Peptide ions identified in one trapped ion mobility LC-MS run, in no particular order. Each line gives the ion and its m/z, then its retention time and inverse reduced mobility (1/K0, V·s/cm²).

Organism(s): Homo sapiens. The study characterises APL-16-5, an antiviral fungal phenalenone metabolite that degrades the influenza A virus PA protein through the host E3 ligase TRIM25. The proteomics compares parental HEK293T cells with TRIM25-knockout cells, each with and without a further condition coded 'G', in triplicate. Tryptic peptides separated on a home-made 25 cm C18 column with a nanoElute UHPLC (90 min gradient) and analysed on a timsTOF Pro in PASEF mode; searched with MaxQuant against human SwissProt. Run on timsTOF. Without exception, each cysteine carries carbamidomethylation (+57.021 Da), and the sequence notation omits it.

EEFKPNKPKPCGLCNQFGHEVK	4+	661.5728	19.8	0.959
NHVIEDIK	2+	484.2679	11.8	0.860
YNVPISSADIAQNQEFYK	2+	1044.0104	54.6	1.207
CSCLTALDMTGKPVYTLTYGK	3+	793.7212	59.2	0.953
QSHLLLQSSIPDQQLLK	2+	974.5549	54.6	1.191
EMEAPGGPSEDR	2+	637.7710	12.3	0.924
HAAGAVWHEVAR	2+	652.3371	14.4	0.991
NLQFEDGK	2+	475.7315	19.1	0.811
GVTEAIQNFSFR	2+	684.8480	56.7	0.982
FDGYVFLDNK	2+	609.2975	54.5	0.931
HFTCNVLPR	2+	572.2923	22.5	0.909
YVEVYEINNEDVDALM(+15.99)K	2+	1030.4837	53.7	1.190
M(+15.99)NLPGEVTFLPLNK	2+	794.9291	65.9	1.067
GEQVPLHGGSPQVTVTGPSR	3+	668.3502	28.9	0.855
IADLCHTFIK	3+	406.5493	37.7	0.787
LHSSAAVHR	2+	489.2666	5.3	0.852
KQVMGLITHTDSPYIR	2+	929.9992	35.5	1.169
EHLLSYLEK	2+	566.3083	35.9	0.917
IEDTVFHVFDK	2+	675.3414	51.5	0.974
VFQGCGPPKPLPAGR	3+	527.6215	24.3	0.882
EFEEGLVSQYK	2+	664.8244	38.4	0.985
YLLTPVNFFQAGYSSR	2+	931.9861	81.0	1.142
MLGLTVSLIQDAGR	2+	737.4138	71.9	1.049
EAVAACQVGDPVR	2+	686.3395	22.8	0.962
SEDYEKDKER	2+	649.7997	6.6	0.930
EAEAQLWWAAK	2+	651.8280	54.2	0.955
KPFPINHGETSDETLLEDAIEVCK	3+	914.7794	57.3	1.003
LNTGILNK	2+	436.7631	24.1	0.786
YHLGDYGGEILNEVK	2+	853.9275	52.1	1.077
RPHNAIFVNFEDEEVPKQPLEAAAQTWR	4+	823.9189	60.4	1.069
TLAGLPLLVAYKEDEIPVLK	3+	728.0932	81.7	0.937
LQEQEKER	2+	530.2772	4.1	0.875
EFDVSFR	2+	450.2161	41.7	0.777
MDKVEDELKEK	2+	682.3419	12.0	1.002
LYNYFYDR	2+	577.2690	42.7	0.926
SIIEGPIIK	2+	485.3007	43.9	0.827
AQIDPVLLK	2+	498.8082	43.0	0.846
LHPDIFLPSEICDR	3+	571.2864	57.7	0.800
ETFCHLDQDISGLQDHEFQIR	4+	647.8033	56.5	0.927
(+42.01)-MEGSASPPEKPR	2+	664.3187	15.8	0.982
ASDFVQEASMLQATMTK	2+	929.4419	68.4	1.149
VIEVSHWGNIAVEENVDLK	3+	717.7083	57.6	0.890
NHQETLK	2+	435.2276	2.3	0.802
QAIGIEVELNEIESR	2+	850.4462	65.7	1.096
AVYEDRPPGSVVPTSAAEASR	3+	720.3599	30.4	0.915
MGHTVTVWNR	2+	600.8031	21.1	0.907
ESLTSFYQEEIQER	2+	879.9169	54.7	1.094
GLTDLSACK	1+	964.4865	22.8	1.170
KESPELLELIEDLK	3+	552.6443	79.3	0.861
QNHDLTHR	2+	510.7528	2.6	0.828
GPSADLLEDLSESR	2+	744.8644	59.7	1.023
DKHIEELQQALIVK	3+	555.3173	43.0	0.828
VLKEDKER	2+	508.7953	1.0	0.861
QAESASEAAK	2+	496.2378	5.2	0.827
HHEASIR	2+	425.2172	0.0	0.793
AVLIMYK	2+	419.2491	38.2	0.772
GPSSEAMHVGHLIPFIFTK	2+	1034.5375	66.9	1.264
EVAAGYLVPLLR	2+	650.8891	73.7	0.967
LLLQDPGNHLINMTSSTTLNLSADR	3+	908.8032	67.7	1.002
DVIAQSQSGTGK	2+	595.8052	9.7	0.910